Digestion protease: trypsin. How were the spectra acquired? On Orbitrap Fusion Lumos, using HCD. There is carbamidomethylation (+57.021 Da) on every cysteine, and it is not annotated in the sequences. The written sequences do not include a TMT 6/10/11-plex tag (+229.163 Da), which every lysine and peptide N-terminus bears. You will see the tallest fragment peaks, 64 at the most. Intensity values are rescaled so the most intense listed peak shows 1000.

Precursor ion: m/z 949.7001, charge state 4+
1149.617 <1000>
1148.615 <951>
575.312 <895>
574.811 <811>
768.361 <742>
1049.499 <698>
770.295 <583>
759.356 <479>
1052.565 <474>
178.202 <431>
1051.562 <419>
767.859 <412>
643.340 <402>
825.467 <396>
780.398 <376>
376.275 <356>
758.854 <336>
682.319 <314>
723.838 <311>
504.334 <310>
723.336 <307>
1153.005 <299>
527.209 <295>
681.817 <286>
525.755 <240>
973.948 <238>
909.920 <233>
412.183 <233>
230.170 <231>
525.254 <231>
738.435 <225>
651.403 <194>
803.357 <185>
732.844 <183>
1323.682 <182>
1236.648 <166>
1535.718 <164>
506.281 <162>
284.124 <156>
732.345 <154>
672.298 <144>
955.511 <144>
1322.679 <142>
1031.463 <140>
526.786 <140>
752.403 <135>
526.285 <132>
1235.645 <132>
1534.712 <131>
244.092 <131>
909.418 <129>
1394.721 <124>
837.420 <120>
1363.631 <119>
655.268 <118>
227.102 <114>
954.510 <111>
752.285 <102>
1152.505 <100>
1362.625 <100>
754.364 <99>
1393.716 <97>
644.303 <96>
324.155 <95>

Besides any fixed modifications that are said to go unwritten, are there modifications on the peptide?
None.

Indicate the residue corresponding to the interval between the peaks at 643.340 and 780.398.
The step is 137.058; histidine (H) has residue mass 137.059 and matches it.

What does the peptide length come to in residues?
31 residues long.

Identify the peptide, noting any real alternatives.
EFHHGPDPTDTAPGEQDQDVASSPPESSFQK
Est. probability: 99%
Other contenders: none

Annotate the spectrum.
m/z 1149.617: y_8 13C
m/z 1148.615: y_8
m/z 575.312: y_8^2+ 13C
m/z 574.811: y_8^2+
m/z 768.361: b_12^2+ 13C
m/z 1049.499: b_7
m/z 759.356: b_12-H2O^2+ 13C
m/z 1052.565: y_7 13C
m/z 1051.562: y_7
m/z 767.859: b_12^2+
m/z 643.340: b_3
m/z 825.467: y_5
m/z 780.398: b_4
m/z 376.275: y_1
m/z 758.854: b_12-H2O^2+
m/z 682.319: b_10^2+ 13C
m/z 723.838: b_11-H2O^2+ 13C
m/z 504.334: y_2
m/z 723.336: b_11-H2O^2+
m/z 527.209: int(PGEQD)
m/z 681.817: b_10^2+
m/z 525.755: b_7^2+ 13C
m/z 909.920: b_15^2+ 13C
m/z 412.183: int(PGEQ)
m/z 230.170: tag ion
m/z 525.254: b_7^2+
m/z 738.435: y_4
m/z 651.403: y_3
m/z 732.844: b_11^2+ 13C
m/z 1323.682: y_10 13C
m/z 1236.648: y_9 13C
m/z 1535.718: b_12 13C
m/z 506.281: b_2
m/z 284.124: int(PGE)
m/z 732.345: b_11^2+
m/z 1322.679: y_10
m/z 526.786: y_7^2+ 13C
m/z 752.403: a_4
m/z 526.285: y_7^2+
m/z 1235.645: y_9
m/z 1534.712: b_12
m/z 244.092: int(QD)
m/z 909.418: b_15^2+
m/z 1394.721: y_11 13C
m/z 837.420: b_5
m/z 1363.631: b_10 13C
m/z 655.268: int(PGEQDQ)
m/z 227.102: int(PE)
m/z 954.510: y_6
m/z 1152.505: b_19^2+
m/z 1362.625: b_10
m/z 1393.716: y_11
m/z 324.155: int(PPE)

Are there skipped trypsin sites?
There are none.